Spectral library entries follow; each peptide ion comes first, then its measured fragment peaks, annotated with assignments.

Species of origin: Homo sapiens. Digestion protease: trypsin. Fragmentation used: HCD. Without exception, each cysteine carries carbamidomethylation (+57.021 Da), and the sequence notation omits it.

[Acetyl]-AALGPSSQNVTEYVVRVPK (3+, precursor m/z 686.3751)
(110.072,19); (120.081,47); (129.103,39) "y1-H2O"; (130.087,25) "y1-NH3"; (136.076,27) "Imm-Y"
(147.113,42) "y1"; (155.082,12) "internal GP"; (157.134,17); (171.113,12) "internal LG"; (173.129,16) "internal VT-CO"
(185.092,60) "b2"; (185.165,22); (201.123,11) "internal VT"; (203.085,17); (244.166,31) "y2"
(270.181,35) "a3"; (295.077,12); (298.177,48) "b3"; (355.198,17) "b4"; (359.193,17)
(499.334,16) "y4"; (568.309,18); (568.645,23); (598.407,13) "y5"; (631.348,11)
(631.854,12); (643.337,12); (665.338,17); (729.870,11); (759.912,15) "y13++"
(803.434,16) "y14++"; (803.924,11); (845.942,15); (851.959,64) "y15++"; (860.537,11) "y7"
(871.963,12) "y16-NH3++"; (880.473,81) "y16++"; (880.974,100) "y16++ iso1"; (1090.639,26); (1091.619,17)
Match confidence: high

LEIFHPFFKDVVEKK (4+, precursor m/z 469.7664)
(102.056,17) "Imm-E"; (110.072,73) "Imm-H"; (120.081,50) "Imm-F"; (129.102,100) "y1-H2O"; (130.086,18) "y1-NH3"
(136.076,27); (143.118,12); (147.113,22) "y1"; (197.129,12); (203.121,11)
(205.097,13); (215.139,97) "a2"; (217.134,11); (233.165,22); (235.119,12) "internal HP"
(240.134,15); (243.134,49) "b2"; (257.139,15) "internal FH-CO"; (275.208,28) "y2"; (285.135,48) "internal FH"
(398.220,20) "internal IFH"; (404.249,12) "y3"; (458.590,11) "y11+++"; (481.255,10); (498.329,16)
(503.319,21) "y4"; (545.646,16); (582.319,20); (582.988,13); (602.387,12) "y5"
(618.854,53) "y10++"; (647.834,11); (648.338,14); (651.309,10); (678.877,17)
(687.377,16); (717.414,29) "y6"; (760.913,14) "y12++"; (761.417,14) "y12++ iso1"; (1236.678,16)
Match confidence: high

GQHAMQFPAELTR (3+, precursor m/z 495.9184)
(120.082,30) "Imm-F"; (130.066,7); (141.103,5) "internal PA-CO"; (169.099,6) "internal PA"; (175.120,7) "y1"
(213.994,5); (255.021,9); (280.121,9); (280.636,4); (284.012,7)
(298.142,6) "internal PAE"; (323.150,6) "b3"; (343.698,43) "y6++"; (345.165,4); (378.171,15)
(386.684,4); (389.254,12) "y3"; (394.187,11) "b4"; (454.976,16); (455.971,10)
(465.962,9); (471.992,5); (477.245,9); (477.827,9); (479.973,4)
(480.967,4); (505.220,12); (506.983,5); (518.297,25) "y4"; (525.227,9) "b5"
(542.256,6); (559.233,11); (589.335,41) "y5"; (627.274,4); (652.289,7)
(653.288,25) "b6"; (686.388,100) "y6"; (772.359,4) "a7"; (800.356,13) "b7"; (833.460,6) "y7"
Match confidence: high